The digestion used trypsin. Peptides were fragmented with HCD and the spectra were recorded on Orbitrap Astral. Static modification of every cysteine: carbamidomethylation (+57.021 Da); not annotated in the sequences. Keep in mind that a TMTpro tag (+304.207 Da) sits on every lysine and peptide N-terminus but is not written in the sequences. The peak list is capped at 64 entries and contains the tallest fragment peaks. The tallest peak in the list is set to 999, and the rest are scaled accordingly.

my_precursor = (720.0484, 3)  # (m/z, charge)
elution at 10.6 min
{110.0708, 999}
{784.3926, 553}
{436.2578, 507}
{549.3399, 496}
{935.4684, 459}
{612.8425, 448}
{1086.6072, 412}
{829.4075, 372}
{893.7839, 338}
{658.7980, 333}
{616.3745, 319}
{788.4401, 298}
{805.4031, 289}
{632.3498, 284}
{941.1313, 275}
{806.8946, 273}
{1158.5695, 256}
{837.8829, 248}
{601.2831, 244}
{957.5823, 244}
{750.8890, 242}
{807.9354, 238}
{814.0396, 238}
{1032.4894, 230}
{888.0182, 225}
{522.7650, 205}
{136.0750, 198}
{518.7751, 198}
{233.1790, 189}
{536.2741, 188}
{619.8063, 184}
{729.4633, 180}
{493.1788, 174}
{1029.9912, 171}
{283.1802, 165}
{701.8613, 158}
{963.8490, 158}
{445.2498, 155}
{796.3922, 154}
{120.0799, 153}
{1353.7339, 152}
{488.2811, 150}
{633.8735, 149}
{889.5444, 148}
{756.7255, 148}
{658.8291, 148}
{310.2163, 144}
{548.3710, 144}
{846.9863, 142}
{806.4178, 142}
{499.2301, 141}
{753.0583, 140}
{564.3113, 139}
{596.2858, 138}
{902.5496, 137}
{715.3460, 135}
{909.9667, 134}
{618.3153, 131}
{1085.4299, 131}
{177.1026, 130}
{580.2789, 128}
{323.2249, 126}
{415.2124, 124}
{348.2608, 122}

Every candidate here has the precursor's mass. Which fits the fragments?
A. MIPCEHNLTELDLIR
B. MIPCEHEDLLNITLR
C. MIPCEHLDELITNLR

B, i.e. MIPCEHEDLLNITLR. Matches among the b and y ions: 6 for A, 12 for B and 9 for C.

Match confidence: near certain
Peak identities: immonium H at 110.0708; b1 at 436.2578; b2 at 549.3399; b7++ at 601.2831; y5 at 616.3745; b8++ at 658.7980; b9++ at 715.3460; y6 at 729.4633; y13-H2O++ at 796.3922; y13++ at 805.4031; b4 at 806.4178; b5 at 935.4684; y8 at 957.5823; y9 at 1086.6072